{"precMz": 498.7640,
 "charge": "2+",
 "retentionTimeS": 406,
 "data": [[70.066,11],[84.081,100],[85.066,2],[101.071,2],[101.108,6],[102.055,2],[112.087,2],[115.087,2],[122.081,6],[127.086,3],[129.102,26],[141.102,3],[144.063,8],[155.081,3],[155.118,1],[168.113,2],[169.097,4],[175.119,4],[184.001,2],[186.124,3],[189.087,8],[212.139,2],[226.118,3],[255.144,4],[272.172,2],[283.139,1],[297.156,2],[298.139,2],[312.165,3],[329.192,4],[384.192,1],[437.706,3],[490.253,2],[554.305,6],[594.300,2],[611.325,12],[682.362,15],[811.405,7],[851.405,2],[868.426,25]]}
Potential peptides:
- KGEAGPQGPR - 0.99
Monoisotopic mass: 995.5148 Da
Error: -1.4 ppm
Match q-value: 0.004
Stretches of unproven order: P6-Q7
Peak identities:
* 175.119 = y(1)
* 272.172 = y(2)
* 329.192 = y(3)
* 554.305 = y(5)
* 611.325 = y(6)
* 682.362 = y(7)
* 811.405 = y(8)
* 868.426 = y(9)
* 186.124 = b(2)
* 255.144 = y(2)-NH3
* 312.165 = y(3)-NH3
* 594.300 = y(6)-NH3
* 851.405 = y(9)-NH3
* 168.113 = b(2)-H2O
* 169.097 = b(2)-NH3
* 297.156 = b(3)-H2O
* 298.139 = b(3)-NH3
* 101.108 = a(1)
* 490.253 = prec-NH3++
* 127.086 = int. GP-CO
* 155.081 = int. GP
* 226.118 = int. PQ
* 283.139 = int. GPQ
* 70.066 = immonium P
* 84.081 = immonium K-NH3
* 101.071 = immonium Q
* 102.055 = immonium E
* 112.087 = immonium R-NH3

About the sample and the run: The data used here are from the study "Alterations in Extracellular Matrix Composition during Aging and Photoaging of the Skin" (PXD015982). The sample was sourced from Homo sapiens. Sample details: material: skin, hip; extract: insoluble ECM fraction (CNBr digest). The digestion used trypsin. Data were collected on LTQ Orbitrap Velos.